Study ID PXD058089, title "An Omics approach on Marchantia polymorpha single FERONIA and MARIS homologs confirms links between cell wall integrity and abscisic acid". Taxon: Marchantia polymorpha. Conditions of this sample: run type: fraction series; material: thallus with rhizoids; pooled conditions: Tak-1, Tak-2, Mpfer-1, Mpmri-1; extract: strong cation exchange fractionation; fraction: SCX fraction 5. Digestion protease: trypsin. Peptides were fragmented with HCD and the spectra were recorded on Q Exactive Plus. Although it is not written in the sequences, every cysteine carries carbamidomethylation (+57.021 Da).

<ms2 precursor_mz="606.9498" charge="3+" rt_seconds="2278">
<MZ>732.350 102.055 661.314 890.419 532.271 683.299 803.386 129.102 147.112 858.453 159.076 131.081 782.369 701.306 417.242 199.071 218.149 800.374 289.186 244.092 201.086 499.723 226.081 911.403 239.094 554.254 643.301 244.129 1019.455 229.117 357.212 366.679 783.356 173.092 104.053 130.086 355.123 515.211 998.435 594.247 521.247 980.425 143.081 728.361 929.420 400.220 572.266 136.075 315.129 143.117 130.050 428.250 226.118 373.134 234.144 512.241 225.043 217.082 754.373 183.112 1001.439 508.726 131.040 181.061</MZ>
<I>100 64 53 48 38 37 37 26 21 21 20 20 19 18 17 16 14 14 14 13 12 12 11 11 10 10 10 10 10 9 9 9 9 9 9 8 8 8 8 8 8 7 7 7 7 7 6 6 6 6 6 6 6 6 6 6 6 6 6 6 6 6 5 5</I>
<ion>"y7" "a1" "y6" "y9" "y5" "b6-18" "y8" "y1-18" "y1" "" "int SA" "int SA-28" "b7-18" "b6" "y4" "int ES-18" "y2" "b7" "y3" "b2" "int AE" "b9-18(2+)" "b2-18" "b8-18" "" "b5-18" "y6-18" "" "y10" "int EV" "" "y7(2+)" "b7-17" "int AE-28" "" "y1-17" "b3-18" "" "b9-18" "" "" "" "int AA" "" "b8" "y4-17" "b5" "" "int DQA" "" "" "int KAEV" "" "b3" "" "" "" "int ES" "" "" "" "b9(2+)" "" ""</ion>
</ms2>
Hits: {"ENEKAEVESAAEDQAAK": "99%"}
Modified residues: none; Molecular formula: C73H119N21O33; Monoisotopic mass: 1817.8279 Da; Precursor mass error: -0.2 ppm; Intensity explained: 82%; Cleavages seen: 14 of 16; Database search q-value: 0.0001; Order not shown by the fragments: E1-N2, K4-A5